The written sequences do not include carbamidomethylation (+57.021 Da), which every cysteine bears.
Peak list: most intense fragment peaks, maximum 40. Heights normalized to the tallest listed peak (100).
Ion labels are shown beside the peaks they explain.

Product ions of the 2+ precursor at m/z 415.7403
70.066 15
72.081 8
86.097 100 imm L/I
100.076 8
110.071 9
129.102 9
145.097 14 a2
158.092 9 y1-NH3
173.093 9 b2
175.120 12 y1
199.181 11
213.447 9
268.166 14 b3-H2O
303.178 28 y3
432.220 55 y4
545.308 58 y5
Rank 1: ATLIEGAR
Match confidence: almost certain, 99%
Lower-ranked matches: none
Elemental formula: C35H63N11O12
Mass error: +0.3 ppm
Matched intensity: 81%
Backbone bonds with an ion: 5 of 7
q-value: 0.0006
Precursor neutral mass: 829.466 Da

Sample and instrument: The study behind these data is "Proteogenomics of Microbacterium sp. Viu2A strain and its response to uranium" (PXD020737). Material from Microbacterium sp. was analysed. Recorded for this sample: strain: Viu2A. The proteins had been digested by trypsin. Spectra were acquired on Q Exactive HF.